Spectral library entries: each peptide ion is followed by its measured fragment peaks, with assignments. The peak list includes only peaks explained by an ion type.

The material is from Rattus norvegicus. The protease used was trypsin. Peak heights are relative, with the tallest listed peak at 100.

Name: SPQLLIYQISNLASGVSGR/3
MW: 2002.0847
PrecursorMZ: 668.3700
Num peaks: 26
101.071 85 imm Q
136.075 100 imm Y
157.097 14 a(2)
158.092 23 y(1)-NH3
175.118 25 y(1)
199.180 17 int LL-CO
202.082 19 int SN
226.118 32 int PQ
227.174 14 int LL
292.128 27 int YQ
302.145 19 y(3)-NH3
313.149 15 b(3)
315.165 18 int ISN
319.171 21 y(3)
339.202 21 int PQL
426.233 33 b(4)
475.260 34 y(5)
511.322 13 a(5)
539.317 42 b(5)
562.293 82 y(6)
633.329 96 y(7)
652.401 48 b(6)
746.412 23 y(8)
860.456 21 y(9)
943.525 17 b(8)
947.488 35 y(10)
Probability: 0.99

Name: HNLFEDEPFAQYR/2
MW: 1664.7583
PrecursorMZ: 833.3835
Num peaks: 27
101.071 3 imm Q
110.071 100 imm H
120.081 12 imm F
136.075 5 imm Y
158.092 3 y(1)-NH3
175.118 9 y(1)
200.139 8 int NL-CO
217.133 3 int PF-CO
224.113 4 a(2)
228.134 3 int NL
235.082 14 b(2)-NH3
245.128 3 int PF
252.108 42 b(2)
338.182 3 y(2)
347.182 19 b(3)-H2O
348.165 3 b(3)-NH3
365.192 8 b(3)
444.223 3 int PFAQ
764.371 3 y(6)-NH3
781.397 19 y(6)
910.438 16 y(7)
1025.466 6 y(8)
1154.508 6 y(9)
1301.577 11 y(10)
1414.660 9 y(11)
1528.702 5 y(12)
1529.704 5 y(12)+i
Probability: 0.99

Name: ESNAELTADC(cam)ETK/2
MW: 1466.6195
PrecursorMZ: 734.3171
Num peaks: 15
102.055 29 a(1)
129.102 25 y(1)-H2O
147.112 29 y(1)
199.071 31 b(2)-H2O
248.160 42 y(2)
313.114 100 b(3)-H2O
331.124 34 b(3)
384.151 60 b(4)-H2O
385.134 20 b(4)-NH3
537.234 61 y(4)
652.258 32 y(5)
723.298 46 y(6)
824.345 80 y(7)
937.427 49 y(8)
1066.470 31 y(9)
Probability: 0.99

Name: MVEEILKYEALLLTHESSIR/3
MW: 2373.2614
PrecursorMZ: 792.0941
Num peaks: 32
102.055 9 imm E
104.053 29 imm M
110.071 42 imm H
136.075 20 imm Y
175.119 30 y(1)
203.121 100 a(2)
215.139 8 int LT
229.118 9 int VE
231.116 39 b(2)
239.113 11 int TH
242.186 13 int LK
259.092 35 int EE
293.113 10 int YE
358.161 9 int VEE
360.158 17 b(3)
364.149 14 int YEA
364.687 25 y(6)(2+)
372.175 19 int EEI
415.211 8 y(7)(2+)
462.266 27 y(4)
489.201 24 b(4)
591.309 30 y(5)
602.284 10 b(5)
715.371 8 b(6)
728.366 37 y(6)
829.414 56 y(7)
942.498 45 y(8)
1055.583 25 y(9)
1168.666 12 y(10)
1239.702 11 y(11)
1368.751 11 y(12)
1531.809 15 y(13)
Probability: 0.99